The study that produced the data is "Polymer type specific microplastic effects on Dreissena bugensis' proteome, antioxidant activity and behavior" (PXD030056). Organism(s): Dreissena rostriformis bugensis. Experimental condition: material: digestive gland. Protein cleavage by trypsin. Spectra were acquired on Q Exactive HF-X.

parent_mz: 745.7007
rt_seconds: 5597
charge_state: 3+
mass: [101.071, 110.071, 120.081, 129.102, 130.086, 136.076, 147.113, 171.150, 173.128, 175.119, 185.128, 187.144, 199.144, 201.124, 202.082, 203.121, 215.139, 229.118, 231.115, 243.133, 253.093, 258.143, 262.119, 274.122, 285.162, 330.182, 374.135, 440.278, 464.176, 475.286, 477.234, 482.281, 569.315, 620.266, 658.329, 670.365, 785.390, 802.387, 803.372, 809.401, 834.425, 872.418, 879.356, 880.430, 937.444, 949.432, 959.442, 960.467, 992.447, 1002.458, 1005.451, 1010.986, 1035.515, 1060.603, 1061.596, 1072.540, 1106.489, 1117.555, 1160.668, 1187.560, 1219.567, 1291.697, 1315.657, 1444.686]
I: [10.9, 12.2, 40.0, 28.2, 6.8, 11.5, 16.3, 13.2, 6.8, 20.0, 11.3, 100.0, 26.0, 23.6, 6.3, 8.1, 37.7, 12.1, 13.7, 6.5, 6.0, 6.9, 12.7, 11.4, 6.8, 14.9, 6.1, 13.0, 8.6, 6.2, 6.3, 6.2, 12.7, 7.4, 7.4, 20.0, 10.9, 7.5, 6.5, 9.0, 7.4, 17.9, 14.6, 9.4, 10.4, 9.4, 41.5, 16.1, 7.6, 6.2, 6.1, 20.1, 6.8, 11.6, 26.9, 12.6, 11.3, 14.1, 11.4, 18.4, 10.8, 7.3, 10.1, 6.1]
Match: TLFNSDIEKDISSDTSGHLR, very high
Modifications: none
Molecular formula: C94H151N27O36
Calculated monoisotopic mass: 2234.0815 Da
Error: -0.6 ppm
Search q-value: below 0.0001
Observed mass: 2234.080 Da
Order not shown by the fragments: T1-L2, S5-I7, G17-L19
Annotated peaks: 110.07 [Imm-H]; 120.08 [Imm-F]; 173.13 [internal IS-28]; 175.12 [y(1)]; 187.14 [a(2)]; 201.12 [internal IS]; 202.08 [internal NS]; 215.14 [b(2)]; 229.12 [internal DI]; 243.13 [internal IE]; 258.14 [internal EK]; 262.12 [internal FN]; 285.16 [y(5)^2]; 464.18 [internal FNSD]; 482.28 [y(4)]; 569.32 [y(5)]; 658.33 [y(12)^2]; 670.37 [y(6)]; 785.39 [y(7)]; 872.42 [y(8)]; 880.43 [y(16)^2]; 937.44 [y(17)^2]; 959.44 [y(9)]; 1002.46 [y(18)-17^2]; 1010.99 [y(18)^2]; 1072.54 [y(10)]; 1187.56 [y(11)]; 1315.66 [y(12)]; 1444.69 [y(13)]